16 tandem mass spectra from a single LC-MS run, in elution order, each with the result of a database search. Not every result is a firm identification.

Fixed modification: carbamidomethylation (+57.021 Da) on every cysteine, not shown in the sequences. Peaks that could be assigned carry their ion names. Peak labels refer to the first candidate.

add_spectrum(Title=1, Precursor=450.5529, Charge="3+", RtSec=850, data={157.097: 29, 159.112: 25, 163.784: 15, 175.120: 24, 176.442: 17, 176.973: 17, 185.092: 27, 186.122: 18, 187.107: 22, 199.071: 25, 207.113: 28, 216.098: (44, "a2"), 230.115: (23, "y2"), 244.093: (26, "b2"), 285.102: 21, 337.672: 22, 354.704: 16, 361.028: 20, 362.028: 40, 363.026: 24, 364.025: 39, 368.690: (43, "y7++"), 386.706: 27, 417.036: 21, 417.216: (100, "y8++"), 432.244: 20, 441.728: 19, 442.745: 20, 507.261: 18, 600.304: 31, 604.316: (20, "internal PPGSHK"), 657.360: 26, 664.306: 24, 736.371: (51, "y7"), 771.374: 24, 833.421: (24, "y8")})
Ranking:
- NESVSPPGSHKPN, 75%
- something unlisted, 25%

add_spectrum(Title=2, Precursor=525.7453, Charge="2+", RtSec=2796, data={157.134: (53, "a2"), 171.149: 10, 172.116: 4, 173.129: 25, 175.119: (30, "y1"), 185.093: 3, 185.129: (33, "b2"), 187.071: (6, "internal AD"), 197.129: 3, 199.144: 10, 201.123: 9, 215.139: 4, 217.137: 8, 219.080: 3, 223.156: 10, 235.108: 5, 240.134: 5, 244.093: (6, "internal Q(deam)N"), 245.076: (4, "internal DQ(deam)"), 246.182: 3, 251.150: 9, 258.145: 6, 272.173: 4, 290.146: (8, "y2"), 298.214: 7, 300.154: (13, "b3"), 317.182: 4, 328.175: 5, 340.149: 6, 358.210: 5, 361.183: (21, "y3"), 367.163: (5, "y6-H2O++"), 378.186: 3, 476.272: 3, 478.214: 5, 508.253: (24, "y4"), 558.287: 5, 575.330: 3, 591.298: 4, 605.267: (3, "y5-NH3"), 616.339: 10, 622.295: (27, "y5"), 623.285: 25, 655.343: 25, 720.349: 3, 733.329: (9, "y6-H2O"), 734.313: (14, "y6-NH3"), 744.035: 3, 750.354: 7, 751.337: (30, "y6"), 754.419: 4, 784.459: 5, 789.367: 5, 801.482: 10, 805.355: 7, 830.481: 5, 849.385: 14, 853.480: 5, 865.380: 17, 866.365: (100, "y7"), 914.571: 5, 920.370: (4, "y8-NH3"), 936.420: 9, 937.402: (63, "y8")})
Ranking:
- LADQ(deam)NFADR, 50%
- LADQN(deam)FADR, 45%
Localization is not certain.

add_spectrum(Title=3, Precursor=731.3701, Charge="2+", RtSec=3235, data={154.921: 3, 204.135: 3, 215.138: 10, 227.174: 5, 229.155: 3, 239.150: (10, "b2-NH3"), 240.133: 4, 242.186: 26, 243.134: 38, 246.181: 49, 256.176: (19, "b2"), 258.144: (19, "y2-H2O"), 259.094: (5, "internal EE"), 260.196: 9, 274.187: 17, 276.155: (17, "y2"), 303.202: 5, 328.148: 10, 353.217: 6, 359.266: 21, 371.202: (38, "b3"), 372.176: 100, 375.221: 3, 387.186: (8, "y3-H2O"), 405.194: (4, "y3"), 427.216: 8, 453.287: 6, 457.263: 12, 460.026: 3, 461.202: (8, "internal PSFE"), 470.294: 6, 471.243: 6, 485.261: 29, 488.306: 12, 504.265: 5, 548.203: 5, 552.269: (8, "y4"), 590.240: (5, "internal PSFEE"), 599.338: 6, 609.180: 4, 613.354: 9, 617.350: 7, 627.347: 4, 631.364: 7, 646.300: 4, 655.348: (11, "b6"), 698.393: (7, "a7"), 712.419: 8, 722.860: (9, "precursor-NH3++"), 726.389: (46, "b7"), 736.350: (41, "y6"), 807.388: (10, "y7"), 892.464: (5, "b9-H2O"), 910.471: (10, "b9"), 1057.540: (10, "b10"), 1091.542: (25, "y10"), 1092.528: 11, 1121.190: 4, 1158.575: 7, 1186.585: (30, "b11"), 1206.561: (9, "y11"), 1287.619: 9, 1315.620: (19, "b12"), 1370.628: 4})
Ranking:
- VRN(deam)GNIAPSFEEK, 95%
Chemical formula: C63H100N18O22 | Explained intensity: 43% | Cleavages seen: 8 of 12

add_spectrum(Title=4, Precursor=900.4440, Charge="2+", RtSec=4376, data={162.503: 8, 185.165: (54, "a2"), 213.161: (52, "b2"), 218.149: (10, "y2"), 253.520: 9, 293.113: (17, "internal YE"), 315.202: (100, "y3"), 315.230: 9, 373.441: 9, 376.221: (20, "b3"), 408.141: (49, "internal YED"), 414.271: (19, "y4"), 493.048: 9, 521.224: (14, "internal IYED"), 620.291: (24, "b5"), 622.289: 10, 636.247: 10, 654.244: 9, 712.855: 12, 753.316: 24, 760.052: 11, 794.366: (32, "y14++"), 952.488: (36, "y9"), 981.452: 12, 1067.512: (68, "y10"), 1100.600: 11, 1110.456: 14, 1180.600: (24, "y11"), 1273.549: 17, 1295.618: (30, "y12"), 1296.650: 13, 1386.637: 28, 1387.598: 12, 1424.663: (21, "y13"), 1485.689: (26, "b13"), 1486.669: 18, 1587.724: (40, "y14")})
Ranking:
- VIYEDLN(deam)GNTHEVPAK, 99%
Chemical formula: C79H122N20O28 | Explained intensity: 72% | Cleavages seen: 9 of 15

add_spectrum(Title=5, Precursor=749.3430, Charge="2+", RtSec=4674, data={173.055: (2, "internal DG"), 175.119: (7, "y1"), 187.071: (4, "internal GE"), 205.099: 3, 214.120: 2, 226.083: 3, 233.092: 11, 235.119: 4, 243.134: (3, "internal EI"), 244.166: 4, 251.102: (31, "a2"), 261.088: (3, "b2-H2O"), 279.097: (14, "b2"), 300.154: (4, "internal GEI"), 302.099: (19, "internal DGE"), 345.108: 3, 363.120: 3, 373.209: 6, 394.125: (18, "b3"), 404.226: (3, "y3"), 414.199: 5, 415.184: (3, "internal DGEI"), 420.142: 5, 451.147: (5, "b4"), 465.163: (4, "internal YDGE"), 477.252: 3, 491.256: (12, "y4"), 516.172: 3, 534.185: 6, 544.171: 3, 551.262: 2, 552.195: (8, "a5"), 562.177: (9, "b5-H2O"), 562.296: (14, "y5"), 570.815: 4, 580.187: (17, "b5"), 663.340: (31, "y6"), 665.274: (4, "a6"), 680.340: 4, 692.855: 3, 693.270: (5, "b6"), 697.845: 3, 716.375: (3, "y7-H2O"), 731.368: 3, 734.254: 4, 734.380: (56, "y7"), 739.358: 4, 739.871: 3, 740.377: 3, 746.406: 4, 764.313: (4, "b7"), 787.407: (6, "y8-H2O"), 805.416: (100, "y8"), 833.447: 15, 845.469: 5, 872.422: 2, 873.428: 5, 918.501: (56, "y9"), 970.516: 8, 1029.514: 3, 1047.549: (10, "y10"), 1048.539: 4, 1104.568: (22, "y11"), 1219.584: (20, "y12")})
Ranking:
- N(deam)YDGEIAATASTQR, 99%
Chemical formula: C61H96N18O26 | Explained intensity: 78% | Cleavages seen: 11 of 13

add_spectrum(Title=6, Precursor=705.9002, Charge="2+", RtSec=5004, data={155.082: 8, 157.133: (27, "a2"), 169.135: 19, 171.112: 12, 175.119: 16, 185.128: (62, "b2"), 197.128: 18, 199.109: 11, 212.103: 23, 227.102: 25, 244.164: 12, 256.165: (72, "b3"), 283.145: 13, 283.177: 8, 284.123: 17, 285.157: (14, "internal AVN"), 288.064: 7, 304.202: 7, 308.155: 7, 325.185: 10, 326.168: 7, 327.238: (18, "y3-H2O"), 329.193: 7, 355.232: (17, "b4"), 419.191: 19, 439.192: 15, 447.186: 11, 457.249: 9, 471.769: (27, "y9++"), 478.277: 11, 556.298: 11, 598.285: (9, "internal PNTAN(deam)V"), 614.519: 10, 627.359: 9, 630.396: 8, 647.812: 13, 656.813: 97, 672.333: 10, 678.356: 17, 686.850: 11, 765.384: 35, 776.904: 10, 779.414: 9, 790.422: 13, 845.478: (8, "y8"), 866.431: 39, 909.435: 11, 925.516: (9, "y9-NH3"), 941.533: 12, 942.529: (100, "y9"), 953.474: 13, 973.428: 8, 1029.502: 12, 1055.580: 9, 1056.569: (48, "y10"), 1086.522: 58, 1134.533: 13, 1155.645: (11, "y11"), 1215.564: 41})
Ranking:
- AIAVNPNTAN(deam)VVVK, 40%
- AIAVNPN(deam)TANVVVK, 25%
- something unlisted, 35%
Localization is not certain.

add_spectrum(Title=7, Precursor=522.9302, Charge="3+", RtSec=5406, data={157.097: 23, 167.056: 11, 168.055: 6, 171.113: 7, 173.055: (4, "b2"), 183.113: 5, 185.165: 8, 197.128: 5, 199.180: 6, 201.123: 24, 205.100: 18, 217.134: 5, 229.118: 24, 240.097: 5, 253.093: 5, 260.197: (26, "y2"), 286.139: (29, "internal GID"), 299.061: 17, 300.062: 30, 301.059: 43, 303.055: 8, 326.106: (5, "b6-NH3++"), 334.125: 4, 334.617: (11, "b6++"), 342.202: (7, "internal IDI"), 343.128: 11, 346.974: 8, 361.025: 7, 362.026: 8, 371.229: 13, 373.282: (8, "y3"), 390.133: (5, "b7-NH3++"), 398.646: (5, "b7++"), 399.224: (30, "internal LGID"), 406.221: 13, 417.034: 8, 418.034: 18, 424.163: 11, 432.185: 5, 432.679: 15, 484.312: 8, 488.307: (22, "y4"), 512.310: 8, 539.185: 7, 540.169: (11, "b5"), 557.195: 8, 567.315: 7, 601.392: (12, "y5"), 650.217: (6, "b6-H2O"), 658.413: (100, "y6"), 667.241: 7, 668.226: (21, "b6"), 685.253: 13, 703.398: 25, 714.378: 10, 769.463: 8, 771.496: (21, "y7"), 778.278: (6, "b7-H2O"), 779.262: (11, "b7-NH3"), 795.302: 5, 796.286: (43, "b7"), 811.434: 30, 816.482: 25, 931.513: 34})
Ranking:
- GDN(deam)HDQQLGIDIIK, 50%
- GDNHDQ(deam)QLGIDIIK, 40%
- GDNHDQQ(deam)LGIDIIK, 10%
Localization is not certain.

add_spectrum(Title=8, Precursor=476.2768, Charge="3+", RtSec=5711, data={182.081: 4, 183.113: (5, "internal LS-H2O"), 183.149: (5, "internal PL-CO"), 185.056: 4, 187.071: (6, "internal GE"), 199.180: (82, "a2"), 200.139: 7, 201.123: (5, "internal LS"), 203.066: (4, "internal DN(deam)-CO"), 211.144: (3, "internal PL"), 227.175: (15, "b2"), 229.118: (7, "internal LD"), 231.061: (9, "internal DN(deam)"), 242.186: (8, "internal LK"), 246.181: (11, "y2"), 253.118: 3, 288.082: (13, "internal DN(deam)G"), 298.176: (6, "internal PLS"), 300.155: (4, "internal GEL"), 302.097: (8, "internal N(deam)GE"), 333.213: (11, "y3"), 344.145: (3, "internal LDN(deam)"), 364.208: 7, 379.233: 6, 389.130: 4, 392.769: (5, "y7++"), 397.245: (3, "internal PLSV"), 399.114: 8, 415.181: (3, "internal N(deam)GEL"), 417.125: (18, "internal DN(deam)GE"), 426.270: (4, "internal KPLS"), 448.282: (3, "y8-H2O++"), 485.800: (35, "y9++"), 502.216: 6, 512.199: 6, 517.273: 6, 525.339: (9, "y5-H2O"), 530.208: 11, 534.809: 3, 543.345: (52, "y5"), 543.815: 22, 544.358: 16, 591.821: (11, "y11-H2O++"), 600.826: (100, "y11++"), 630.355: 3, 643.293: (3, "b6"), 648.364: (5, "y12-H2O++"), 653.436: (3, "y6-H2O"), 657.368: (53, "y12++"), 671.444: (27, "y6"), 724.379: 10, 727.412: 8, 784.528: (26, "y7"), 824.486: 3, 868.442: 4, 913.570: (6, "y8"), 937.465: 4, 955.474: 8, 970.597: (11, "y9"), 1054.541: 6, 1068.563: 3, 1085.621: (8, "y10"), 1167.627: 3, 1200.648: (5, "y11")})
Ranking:
- LLDN(deam)GELKPLSVK, 99%
Chemical formula: C64H111N15O21 | Explained intensity: 78% | Cleavages seen: 10 of 12

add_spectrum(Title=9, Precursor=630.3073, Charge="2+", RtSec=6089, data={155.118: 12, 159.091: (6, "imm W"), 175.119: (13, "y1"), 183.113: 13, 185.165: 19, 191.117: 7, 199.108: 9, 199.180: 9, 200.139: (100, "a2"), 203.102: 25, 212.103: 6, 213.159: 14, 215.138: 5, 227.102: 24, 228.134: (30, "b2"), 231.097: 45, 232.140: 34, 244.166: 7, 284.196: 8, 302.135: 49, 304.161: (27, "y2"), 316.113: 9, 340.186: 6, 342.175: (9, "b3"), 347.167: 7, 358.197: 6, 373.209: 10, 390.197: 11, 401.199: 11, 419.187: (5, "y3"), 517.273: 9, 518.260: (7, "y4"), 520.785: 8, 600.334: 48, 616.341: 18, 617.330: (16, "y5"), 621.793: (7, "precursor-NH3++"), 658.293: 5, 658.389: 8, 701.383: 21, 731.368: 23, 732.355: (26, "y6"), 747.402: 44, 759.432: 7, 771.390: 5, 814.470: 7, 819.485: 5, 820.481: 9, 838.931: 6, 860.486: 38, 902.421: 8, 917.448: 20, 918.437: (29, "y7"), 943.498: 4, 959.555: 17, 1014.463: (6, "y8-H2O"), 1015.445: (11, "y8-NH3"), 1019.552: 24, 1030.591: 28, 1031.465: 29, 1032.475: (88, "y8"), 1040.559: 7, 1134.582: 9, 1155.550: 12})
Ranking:
- NINWDVVN(deam)ER, 90%
- NIN(deam)WDVVNER, 5%
Localization is not certain.
Chemical formula: C54H82N16O19 | Explained intensity: 33% | Cleavages seen: 8 of 9

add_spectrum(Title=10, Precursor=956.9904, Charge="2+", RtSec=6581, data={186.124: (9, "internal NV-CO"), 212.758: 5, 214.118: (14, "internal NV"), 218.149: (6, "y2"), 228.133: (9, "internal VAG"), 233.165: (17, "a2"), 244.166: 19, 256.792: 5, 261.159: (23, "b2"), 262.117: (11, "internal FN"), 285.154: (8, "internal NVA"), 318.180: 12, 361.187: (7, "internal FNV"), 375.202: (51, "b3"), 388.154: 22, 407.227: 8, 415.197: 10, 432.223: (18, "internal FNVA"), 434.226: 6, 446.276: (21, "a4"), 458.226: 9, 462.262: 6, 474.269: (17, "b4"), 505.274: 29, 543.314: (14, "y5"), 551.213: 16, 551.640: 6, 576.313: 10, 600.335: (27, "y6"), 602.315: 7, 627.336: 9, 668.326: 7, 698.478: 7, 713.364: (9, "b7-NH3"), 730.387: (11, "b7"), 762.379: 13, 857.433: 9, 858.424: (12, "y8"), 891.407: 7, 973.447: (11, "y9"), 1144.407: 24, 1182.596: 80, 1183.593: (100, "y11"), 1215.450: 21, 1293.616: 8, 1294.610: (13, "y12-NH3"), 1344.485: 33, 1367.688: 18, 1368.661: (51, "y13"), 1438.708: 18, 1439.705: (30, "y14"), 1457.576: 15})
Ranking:
- IFNVAGQPIDEQ(deam)GPVEAK, 90%
Chemical formula: C85H133N21O29 | Explained intensity: 53% | Cleavages seen: 10 of 17

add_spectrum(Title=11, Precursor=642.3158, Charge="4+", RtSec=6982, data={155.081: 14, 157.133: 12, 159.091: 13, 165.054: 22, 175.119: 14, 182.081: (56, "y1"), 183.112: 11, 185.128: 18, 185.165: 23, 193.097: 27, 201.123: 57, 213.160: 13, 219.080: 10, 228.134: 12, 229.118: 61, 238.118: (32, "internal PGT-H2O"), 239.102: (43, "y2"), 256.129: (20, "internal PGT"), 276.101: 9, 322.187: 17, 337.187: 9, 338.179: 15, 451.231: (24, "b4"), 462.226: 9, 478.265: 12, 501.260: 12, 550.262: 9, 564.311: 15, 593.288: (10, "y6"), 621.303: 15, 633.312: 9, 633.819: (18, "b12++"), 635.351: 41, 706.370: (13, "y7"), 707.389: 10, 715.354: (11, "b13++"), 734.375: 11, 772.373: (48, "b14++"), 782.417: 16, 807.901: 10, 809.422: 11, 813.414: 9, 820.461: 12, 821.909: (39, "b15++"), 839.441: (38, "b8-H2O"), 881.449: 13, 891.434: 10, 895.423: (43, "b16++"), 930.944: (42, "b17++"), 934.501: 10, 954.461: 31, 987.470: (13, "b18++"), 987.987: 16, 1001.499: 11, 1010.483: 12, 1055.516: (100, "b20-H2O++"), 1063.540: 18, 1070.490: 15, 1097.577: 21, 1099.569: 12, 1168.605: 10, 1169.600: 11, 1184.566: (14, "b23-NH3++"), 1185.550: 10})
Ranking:
- DVVHGVHIHGTNYNVM(ox)AIPGTVGY, 90%
Chemical formula: C114H172N32O34S | Explained intensity: 43% | Cleavages seen: 10 of 23

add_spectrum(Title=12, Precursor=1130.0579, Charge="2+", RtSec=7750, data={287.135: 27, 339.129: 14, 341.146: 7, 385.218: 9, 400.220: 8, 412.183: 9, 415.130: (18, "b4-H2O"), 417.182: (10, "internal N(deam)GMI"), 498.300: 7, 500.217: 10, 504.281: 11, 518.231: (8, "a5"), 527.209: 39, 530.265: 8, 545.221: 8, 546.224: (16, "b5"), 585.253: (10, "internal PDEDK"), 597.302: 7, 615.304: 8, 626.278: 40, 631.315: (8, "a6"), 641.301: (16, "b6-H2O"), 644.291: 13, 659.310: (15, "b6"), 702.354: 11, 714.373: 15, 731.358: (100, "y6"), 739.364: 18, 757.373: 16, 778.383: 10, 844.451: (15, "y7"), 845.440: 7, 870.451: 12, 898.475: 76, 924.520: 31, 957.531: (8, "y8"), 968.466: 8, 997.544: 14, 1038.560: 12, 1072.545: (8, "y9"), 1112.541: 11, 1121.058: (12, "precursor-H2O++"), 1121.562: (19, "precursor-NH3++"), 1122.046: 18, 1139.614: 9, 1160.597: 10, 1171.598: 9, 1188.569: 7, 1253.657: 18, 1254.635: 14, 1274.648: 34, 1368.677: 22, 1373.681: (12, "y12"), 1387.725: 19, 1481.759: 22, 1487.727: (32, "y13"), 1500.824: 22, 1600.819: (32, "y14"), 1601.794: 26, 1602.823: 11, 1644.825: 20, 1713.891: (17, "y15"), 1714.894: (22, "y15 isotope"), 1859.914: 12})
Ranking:
- EN(deam)GMIIINSDVDIIPDEDKK, 85%
- something unlisted, 15%
Chemical formula: C96H159N23O37S | Explained intensity: 34% | Cleavages seen: 8 of 19
Looks chimeric with: TGQLSQYLDNTNPLSELTHK [z=2] - 287.135 is b3 | 385.218 is y3 | 400.220 is b4 | 924.520 is y8 | 1038.560 is y9 | 1139.614 is y10 | 1253.657 is y11 | 1368.677 is y12 | 1481.759 is y13 | 1644.825 is y14 | 1859.914 is y16

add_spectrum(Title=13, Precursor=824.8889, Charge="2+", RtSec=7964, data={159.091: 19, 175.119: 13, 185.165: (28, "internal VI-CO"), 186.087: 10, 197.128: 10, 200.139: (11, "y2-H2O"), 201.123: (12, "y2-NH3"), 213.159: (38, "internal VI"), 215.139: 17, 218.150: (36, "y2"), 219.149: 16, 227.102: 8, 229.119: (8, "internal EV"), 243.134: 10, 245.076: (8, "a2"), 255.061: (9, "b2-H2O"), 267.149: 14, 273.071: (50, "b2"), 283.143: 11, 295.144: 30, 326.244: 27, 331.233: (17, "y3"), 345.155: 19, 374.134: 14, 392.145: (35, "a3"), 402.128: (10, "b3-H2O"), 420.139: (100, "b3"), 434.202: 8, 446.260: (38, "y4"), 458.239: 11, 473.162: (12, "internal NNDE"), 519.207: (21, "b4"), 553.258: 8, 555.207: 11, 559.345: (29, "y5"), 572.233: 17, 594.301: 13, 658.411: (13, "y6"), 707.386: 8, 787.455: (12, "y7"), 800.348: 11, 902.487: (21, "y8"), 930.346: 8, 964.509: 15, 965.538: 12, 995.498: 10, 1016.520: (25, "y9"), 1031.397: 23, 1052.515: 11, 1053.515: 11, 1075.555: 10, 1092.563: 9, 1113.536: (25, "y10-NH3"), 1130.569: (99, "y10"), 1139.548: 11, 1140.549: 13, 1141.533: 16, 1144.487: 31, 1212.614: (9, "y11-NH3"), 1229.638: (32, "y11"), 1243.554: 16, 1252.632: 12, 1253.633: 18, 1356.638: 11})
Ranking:
- (fo)-DEFVNNDEVIDIAK, 90%
Chemical formula: C71H109N17O28 | Explained intensity: 57% | Cleavages seen: 11 of 13

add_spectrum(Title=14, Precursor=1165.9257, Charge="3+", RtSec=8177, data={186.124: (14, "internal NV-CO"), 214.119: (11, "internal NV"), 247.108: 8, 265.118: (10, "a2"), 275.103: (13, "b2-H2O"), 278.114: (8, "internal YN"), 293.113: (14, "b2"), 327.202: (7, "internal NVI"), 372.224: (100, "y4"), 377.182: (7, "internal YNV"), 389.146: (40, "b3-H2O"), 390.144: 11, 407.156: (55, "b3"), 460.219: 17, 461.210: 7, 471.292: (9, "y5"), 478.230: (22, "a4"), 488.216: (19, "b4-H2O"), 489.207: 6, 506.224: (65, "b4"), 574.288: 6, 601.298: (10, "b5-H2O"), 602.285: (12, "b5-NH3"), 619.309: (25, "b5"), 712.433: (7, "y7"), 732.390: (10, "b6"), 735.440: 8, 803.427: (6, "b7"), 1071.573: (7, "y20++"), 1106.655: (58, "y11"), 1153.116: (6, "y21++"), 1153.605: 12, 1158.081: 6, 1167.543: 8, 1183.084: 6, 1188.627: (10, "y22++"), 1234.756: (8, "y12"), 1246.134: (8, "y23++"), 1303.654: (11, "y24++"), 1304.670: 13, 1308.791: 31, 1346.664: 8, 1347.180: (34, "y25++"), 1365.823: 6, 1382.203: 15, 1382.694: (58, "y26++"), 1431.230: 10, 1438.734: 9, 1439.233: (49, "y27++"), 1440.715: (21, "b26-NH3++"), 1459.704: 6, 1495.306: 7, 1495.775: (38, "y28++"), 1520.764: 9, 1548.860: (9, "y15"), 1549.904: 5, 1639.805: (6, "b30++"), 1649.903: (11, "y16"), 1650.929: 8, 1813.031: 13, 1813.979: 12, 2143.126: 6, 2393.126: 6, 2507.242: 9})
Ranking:
- EYNVIIASDN(deam)AYSEIYTGQEKPPSILQVPGAK, 95%
Chemical formula: C157H243N37O53 | Explained intensity: 75% | Cleavages seen: 19 of 31

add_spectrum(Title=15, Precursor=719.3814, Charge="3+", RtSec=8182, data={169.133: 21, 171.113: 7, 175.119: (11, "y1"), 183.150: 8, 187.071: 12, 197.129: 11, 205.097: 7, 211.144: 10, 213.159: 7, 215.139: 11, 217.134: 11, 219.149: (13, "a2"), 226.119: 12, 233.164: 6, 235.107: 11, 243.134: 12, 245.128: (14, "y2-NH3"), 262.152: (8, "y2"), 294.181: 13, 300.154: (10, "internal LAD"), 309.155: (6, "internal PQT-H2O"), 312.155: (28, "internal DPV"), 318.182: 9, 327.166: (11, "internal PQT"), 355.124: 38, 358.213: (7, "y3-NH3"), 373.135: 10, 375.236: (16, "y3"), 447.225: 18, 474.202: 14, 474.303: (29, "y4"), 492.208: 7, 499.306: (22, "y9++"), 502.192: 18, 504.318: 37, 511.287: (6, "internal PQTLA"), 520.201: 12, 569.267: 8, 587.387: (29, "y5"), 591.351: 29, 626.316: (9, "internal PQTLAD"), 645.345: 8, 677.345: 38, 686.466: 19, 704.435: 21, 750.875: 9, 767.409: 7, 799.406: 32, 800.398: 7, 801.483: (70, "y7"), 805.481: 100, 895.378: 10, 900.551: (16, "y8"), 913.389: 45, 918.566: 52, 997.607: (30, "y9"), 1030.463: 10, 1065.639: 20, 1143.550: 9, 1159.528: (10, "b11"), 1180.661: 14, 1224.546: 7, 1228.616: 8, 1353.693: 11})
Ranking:
- FVPQTLADDGDPVDVLVISR, 90%
Chemical formula: C96H154N24O32 | Explained intensity: 31% | Cleavages seen: 8 of 19

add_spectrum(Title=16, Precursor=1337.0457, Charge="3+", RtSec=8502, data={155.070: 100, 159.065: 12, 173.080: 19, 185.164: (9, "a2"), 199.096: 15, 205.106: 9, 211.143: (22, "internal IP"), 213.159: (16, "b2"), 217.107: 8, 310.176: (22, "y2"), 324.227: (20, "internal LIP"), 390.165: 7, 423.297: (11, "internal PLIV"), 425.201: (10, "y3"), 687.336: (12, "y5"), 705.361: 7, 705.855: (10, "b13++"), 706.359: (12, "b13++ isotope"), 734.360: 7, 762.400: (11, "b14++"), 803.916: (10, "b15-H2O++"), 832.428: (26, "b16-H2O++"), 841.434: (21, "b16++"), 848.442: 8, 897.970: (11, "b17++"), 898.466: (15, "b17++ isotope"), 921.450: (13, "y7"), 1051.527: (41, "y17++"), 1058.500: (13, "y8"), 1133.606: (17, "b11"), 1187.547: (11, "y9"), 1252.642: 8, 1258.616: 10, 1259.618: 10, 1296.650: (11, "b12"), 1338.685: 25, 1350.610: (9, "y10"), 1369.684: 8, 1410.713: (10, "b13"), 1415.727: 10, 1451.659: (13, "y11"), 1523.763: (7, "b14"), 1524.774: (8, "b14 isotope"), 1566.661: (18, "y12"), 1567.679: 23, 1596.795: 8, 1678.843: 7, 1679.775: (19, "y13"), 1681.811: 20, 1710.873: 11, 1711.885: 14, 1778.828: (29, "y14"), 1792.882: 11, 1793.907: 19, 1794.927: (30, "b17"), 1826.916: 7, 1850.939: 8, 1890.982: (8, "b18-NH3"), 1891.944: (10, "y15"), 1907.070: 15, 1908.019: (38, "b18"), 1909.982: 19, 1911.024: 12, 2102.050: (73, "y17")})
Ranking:
- LVVN(deam)GLDAHNVYNLTGLIPLIVIDTYEHAYYVDYK, 75%
- LVVNGLDAHN(deam)VYNLTGLIPLIVIDTYEHAYYVDYK, 10%

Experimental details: Sample organism: Aquifex aeolicus. Sample details: strain: VF5; material: cells; medium: SME mineral medium with thiosulfate under H2/CO2; time: late exponential phase; extract: total protein extract (5% SDS), S-Trap digestion. Protease for the digest: trypsin. Setup: Q Exactive, HCD.